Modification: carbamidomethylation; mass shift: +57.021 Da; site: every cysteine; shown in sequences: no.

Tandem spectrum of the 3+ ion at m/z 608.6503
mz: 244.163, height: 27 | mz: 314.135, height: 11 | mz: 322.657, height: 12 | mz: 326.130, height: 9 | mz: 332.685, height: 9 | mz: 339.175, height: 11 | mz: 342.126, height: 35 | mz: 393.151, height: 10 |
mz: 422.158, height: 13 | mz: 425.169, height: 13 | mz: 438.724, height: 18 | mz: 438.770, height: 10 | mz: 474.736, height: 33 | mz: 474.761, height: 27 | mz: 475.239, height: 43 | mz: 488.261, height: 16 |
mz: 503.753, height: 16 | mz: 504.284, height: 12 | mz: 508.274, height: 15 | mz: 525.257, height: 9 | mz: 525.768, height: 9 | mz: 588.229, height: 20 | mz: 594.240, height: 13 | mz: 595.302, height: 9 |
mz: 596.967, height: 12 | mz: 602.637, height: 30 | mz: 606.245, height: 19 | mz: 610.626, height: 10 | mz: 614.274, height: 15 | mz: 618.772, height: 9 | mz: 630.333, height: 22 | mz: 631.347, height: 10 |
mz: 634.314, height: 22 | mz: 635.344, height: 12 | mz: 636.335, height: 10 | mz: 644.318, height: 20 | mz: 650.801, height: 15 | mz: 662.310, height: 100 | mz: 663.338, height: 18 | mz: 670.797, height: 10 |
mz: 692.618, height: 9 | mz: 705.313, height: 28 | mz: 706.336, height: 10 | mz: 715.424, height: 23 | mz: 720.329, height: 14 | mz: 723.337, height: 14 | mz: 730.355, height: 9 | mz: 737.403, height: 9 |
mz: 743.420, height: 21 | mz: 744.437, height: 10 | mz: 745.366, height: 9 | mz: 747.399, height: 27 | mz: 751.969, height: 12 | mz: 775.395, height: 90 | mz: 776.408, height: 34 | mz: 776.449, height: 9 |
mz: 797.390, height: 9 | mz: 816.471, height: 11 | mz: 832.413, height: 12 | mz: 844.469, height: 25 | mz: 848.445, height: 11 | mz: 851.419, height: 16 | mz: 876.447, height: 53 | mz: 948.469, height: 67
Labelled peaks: no ion series assigned
First choice: no peptide assigned

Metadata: The study covers Homo sapiens and Sus scrofa domesticus. The study tests whether human gastric organoids grown as monolayers at the air-liquid interface produce mucus (bioengineered gastric mucus) resembling native gastric mucus. Proteomics compares bioengineered mucus with native gastric mucus samples and a porcine gastric mucus/mucin sample. Experimental condition: material: bioengineered gastric mucus (organoid air-liquid interface monolayer); strain: gastric organoid. The proteins were cleaved with trypsin. What were the spectra measured on? Bruker Daltonics timsTOF series.